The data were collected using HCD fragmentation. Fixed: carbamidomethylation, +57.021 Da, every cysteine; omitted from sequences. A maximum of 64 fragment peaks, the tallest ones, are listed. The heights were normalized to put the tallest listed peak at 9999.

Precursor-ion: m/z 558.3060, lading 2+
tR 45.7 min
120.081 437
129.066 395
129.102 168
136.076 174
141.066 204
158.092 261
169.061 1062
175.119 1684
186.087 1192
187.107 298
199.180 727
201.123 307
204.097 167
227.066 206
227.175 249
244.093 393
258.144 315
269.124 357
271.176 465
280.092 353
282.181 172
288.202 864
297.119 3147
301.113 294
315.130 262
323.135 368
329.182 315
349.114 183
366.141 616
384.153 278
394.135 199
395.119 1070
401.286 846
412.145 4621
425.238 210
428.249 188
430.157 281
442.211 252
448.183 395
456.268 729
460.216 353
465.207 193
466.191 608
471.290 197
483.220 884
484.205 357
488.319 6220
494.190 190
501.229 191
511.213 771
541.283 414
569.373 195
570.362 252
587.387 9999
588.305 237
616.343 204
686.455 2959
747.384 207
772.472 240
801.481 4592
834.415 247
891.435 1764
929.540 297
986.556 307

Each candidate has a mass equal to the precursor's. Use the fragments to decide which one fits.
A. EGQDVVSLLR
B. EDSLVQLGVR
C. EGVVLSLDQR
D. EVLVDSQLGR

Option A.

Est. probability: 0.99
Peaks accounted for:
mz,ion
175.119,y(1)
288.202,y(2)
401.286,y(3)
488.319,y(4)
587.387,y(5)
686.455,y(6)
801.481,y(7)
929.540,y(8)
986.556,y(9)
315.130,b(3)
430.157,b(4)
158.092,y(1)-NH3
271.176,y(2)-NH3
471.290,y(4)-NH3
569.373,y(5)-H2O
570.362,y(5)-NH3
456.268,y(8)-H2O^2
169.061,b(2)-H2O
297.119,b(3)-H2O
412.145,b(4)-H2O
511.213,b(5)-H2O
186.087,internal GQ
187.107,internal VS
199.180,internal LL-CO
201.123,internal SL
227.175,internal LL
244.093,internal QD
301.113,internal GQD